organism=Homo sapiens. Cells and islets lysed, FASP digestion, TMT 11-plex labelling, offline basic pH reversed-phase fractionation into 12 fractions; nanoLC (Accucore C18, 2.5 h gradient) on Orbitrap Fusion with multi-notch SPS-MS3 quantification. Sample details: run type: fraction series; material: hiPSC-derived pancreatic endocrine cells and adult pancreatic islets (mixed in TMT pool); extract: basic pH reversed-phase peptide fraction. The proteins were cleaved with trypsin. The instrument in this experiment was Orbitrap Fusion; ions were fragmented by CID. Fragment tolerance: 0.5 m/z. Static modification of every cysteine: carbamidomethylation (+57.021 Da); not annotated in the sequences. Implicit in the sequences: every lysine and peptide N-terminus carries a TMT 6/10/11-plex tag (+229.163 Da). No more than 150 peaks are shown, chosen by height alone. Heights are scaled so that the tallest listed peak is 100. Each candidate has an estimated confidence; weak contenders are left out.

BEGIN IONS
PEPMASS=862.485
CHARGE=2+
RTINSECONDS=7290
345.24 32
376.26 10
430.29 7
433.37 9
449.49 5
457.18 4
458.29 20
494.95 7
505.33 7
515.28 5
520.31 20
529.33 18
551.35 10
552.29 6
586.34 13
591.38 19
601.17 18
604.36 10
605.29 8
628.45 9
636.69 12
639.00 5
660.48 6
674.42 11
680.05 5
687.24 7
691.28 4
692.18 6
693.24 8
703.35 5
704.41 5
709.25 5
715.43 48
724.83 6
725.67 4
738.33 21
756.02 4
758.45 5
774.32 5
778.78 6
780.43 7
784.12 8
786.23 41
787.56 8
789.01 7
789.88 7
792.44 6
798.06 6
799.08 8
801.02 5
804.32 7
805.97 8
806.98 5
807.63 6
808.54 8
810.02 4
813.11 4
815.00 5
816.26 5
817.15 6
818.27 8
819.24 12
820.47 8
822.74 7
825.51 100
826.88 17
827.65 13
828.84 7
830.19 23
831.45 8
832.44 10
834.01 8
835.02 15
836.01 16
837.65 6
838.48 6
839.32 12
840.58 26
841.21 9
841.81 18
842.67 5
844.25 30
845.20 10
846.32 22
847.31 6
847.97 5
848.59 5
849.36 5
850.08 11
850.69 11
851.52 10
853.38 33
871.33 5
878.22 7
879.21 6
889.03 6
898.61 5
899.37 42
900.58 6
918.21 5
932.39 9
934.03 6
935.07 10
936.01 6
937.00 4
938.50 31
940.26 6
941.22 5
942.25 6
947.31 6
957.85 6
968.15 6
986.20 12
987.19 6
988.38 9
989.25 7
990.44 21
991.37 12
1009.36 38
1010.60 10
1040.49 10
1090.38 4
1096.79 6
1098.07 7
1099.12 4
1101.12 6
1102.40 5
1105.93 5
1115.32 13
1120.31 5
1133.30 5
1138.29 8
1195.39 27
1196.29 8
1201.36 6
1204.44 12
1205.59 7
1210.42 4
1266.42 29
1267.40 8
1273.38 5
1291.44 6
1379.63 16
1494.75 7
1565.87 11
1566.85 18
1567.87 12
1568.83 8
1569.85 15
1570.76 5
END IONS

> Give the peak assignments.
345.24 (b1); 376.26 (y1); 430.29 (a2); 433.37 (y2); 458.29 (b2); 520.31 (y3); 529.33 (b3); 586.34 (b4); 591.38 (y4); 687.24 (a5); 715.43 (b5); 738.33 (y5); 786.23 (b6); 825.51 (y6); 853.38 (precursor-H2O++); 899.37 (b7); 938.50 (y7); 1009.36 (y8); 1195.39 (y10); 1196.29 (y10 M+1); 1204.44 (b10); 1205.59 (b10 M+1); 1266.42 (y11); 1267.40 (y11 M+1); 1379.63 (y12)

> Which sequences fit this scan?
DIAGEAISFASGK
Confidence: very strong, 99%
Other contenders: none found

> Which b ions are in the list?
b1, b2, b3, b4, b5, b6, b7 and b10.